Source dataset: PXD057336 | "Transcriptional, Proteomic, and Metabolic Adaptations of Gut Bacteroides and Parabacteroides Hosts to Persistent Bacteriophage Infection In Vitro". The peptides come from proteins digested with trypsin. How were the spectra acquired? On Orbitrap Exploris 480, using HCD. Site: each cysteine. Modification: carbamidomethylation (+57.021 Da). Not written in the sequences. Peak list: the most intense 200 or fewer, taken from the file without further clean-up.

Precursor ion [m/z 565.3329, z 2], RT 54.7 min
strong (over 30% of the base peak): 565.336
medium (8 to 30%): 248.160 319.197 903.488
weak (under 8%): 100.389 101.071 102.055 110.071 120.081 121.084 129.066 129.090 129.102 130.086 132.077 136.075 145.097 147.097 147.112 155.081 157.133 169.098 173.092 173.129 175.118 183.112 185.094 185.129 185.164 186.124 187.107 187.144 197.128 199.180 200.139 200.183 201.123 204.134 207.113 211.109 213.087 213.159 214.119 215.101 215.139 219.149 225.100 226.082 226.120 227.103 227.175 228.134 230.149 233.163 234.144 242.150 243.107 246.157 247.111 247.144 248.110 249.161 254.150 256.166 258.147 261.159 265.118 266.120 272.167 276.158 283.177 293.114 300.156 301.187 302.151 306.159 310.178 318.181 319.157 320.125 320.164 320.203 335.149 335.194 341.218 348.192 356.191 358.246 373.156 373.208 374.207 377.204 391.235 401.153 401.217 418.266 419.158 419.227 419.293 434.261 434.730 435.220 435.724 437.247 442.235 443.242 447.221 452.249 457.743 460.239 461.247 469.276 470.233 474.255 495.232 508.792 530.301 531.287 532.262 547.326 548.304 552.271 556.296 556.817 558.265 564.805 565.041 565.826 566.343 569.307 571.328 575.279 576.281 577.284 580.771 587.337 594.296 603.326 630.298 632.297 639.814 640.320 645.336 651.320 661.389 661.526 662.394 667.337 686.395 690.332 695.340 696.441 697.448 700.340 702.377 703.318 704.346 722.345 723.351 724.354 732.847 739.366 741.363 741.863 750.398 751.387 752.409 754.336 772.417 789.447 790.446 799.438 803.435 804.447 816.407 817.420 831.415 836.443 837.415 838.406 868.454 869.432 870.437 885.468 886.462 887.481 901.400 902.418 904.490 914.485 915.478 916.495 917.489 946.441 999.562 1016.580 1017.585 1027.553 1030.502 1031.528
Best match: LLNQLNVSTK, 99%
PTMs: none; Precursor error: +0.9 ppm; Backbone bonds with an ion: 9 of 9; Stretches of unproven order: none
Ion assignments:
- 101.071: immonium Q
- 129.102: y1-H2O
- 130.086: y1-NH3
- 147.112: y1
- 199.180: a2
- 200.183: a2 13C
- 227.175: b2
- 230.149: y2-H2O
- 248.160: y2
- 249.161: y2 13C
- 335.194: y3
- 341.218: b3
- 356.191: LNQ internal
- 434.261: y4
- 452.249: y8^2
- 469.276: b4
- 470.233: NQLN internal
- 508.792: y9^2
- 548.304: y5
- 556.817: parent-NH3^2
- 565.336: parent^2
- 661.389: y6
- 662.394: y6 13C
- 772.417: y7-NH3
- 789.447: y7
- 790.446: y7 13C
- 886.462: y8-NH3
- 903.488: y8
- 904.490: y8 13C
- 1016.580: y9
- 1017.585: y9 13C
Apparently also in the isolation window: VDVNDLTPEK (2+), giving b2 215.101, y2 276.158, y3 373.208, y4 474.255, y5 587.337, y7 816.407, y8 915.478, y9 1030.502